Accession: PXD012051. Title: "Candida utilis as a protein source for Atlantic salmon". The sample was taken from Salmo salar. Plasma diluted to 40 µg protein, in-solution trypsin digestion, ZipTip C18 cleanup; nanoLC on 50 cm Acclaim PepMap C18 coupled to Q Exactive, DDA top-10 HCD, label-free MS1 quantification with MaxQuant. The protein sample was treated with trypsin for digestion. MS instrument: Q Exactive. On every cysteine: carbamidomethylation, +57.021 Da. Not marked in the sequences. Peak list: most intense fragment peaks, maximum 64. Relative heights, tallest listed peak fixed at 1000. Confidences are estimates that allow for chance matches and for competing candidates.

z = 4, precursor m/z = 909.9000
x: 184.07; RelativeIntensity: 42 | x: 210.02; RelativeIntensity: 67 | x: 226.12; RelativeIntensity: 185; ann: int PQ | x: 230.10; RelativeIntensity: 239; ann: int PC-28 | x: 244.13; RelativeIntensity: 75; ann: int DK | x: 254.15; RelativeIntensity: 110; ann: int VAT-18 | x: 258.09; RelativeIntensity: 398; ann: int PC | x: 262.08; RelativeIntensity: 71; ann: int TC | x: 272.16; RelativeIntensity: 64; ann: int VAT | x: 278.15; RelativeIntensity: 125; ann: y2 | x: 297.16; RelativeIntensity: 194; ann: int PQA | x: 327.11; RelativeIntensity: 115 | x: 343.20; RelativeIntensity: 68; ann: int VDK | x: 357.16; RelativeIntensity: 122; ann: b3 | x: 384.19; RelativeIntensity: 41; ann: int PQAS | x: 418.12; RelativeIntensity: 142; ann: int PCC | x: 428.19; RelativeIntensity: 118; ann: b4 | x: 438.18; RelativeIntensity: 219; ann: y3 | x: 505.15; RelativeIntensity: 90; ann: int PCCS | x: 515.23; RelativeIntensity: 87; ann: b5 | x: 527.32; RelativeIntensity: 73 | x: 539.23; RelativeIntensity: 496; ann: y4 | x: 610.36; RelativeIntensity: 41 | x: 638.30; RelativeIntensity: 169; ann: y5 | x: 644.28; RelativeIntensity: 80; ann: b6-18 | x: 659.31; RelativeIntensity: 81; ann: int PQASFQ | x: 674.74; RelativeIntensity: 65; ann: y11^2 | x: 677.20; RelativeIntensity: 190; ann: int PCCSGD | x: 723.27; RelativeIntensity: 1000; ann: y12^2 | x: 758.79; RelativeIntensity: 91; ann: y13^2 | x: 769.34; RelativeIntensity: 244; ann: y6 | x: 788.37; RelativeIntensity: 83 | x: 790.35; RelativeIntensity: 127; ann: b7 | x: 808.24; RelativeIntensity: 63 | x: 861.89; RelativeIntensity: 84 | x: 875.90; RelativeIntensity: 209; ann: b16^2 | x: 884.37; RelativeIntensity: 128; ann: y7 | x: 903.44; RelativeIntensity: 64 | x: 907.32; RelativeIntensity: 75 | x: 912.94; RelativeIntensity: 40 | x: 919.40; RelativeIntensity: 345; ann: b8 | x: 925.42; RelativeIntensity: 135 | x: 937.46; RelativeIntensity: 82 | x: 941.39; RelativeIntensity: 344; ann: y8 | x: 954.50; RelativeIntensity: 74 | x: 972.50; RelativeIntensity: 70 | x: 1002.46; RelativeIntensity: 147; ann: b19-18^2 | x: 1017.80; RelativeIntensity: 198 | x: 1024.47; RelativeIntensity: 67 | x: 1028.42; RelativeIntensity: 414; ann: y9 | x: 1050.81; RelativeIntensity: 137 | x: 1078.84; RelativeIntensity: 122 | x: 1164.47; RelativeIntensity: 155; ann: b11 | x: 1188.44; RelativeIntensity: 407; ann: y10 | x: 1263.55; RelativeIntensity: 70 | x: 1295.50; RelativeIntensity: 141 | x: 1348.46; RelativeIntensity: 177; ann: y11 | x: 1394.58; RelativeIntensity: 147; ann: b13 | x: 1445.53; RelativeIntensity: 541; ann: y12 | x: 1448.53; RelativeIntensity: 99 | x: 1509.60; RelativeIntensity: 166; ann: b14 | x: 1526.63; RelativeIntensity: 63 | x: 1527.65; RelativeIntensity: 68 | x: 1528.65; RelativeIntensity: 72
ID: MPQASFQEMGGMVDKIVATVAPCCSGDMVTCMK
Estimated confidence: 99%
Formula: C149H246N40O49S8; Precursor mass error: -1.2 ppm; Bond coverage: 21 of 32; Source protein: Albumin 1 (alb1, P21848); Measured neutral mass: 3635.571 Da